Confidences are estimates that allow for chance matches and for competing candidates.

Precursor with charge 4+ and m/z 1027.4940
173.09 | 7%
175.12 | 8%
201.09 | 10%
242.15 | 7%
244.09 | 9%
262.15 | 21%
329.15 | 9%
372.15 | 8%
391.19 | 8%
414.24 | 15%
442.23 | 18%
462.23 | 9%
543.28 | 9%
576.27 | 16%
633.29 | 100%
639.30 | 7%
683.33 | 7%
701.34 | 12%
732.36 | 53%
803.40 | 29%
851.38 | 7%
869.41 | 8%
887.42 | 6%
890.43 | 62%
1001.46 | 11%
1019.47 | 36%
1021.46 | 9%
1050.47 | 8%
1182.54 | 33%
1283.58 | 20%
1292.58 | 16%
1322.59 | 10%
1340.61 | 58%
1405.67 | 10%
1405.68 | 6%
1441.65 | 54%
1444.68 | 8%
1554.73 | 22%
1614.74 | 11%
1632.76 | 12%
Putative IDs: unknown
Measured neutral mass: 4105.947 Da

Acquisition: Species sampled: Homo sapiens. Experimental condition: material: cells; extract: streptavidin pull-down of biotinylated proteins. The peptides result from digestion with trypsin. The data come from Q Exactive HF. Fragments were measured at unit resolution, so match them within 0.5 m/z.